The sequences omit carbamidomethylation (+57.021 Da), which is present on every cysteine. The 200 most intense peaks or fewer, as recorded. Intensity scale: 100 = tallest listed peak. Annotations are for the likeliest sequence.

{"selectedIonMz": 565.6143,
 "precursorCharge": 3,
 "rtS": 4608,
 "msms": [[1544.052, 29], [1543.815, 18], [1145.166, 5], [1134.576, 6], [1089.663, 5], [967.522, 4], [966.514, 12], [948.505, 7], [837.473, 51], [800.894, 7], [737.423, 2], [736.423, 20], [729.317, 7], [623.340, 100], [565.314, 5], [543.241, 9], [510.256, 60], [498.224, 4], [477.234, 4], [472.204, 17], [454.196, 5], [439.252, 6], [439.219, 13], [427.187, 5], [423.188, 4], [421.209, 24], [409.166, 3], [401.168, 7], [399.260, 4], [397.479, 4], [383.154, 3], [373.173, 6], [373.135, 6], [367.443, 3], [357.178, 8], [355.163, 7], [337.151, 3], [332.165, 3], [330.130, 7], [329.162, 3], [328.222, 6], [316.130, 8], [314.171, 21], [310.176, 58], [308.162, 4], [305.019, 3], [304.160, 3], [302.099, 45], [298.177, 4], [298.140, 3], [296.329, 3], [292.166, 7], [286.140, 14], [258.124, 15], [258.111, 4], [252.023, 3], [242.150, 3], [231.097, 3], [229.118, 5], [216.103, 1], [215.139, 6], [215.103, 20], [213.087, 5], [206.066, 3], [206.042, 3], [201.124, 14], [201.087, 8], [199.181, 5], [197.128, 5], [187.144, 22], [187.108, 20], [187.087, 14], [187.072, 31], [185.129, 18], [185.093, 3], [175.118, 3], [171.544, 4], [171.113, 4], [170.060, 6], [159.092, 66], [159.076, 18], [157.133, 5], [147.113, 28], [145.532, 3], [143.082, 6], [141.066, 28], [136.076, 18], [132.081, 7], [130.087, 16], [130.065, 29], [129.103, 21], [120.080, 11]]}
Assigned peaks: 129.103 [y1-H2O], 130.087 [y1-NH3], 136.076 [Imm-Y], 143.082 [internal-AA], 147.113 [y1], 157.133 [internal-LA-CO], 159.076 [a2], 159.092 [Imm-W], 171.113 [internal-VA], 185.129 [internal-LA], 187.072 [b2], 187.108 [internal-DV-CO], 187.144 [internal-TI-CO], 197.128 [internal-TI-H2O], 201.087 [internal-AE], 213.087 [internal-ET-H2O], 215.103 [internal-DV], 215.139 [internal-TI], 231.097 [internal-ET], 242.150 [internal-VAA], 258.124 [internal-AW], 286.140 [internal-DVA], 292.166 [y2-H2O], 302.099 [b3], 310.176 [y2], 314.171 [internal-LAE], 316.130 [internal-WE], 328.222 [internal-TIL], 329.162 [internal-AAW], 330.130 [internal-DDV], 357.178 [internal-DVAA], 373.173 [a4], 383.154 [b4-H2O], 399.260 [internal-TILA], 401.168 [b4], 421.209 [y3-H2O], 439.219 [y3], 454.196 [b5-H2O], 472.204 [b5], 477.234 [internal-LAEY], 510.256 [y4], 543.241 [b6], 623.340 [y5], 729.317 [b7], 736.423 [y6], 737.423 [y6 isotope], 837.473 [y7], 948.505 [y8-H2O], 966.514 [y8], 967.522 [y8 isotope], 1134.576 [y9-H2O]
Peptide call: ADDVAAWETILAEYK [confident, 99%]
Molecular formula: C77H115N17O26
Calculated monoisotopic mass: 1693.8199 Da
Mass error: +0.7 ppm
Intensity explained: 76%

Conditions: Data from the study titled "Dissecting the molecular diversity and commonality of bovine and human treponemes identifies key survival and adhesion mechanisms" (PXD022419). Recorded for this sample: organism: Treponema phagedenis; material: cell pellet. Proteolysis: trypsin. Mass spectrometer used: Q Exactive.